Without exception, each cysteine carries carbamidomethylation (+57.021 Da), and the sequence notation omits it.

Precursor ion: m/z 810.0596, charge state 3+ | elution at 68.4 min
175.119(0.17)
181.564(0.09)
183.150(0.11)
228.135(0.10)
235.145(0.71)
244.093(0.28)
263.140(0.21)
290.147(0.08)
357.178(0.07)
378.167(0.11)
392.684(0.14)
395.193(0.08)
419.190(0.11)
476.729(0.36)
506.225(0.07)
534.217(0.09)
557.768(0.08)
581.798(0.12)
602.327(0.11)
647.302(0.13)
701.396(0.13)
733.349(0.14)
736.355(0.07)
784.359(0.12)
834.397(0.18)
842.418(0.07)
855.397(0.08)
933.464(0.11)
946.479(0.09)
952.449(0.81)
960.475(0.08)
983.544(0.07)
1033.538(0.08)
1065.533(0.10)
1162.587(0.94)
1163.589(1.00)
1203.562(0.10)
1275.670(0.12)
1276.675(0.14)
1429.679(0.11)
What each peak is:
y1 175.119
y4 602.327
y5 701.396
y7 946.479
y12 1429.679
Top candidate: GGNK[+42.0106]GDFPALPADAENMVEK[+42.0106]QR, outside chance
Observed mass: 2427.157 Da

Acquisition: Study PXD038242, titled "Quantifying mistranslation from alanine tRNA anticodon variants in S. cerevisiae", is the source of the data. Sample: Saccharomyces cerevisiae. Conditions of this sample: material: cells; medium: medium lacking leucine and uracil. Proteins were cut into peptides with trypsin. The spectra come from Orbitrap Eclipse, and fragmentation was by HCD.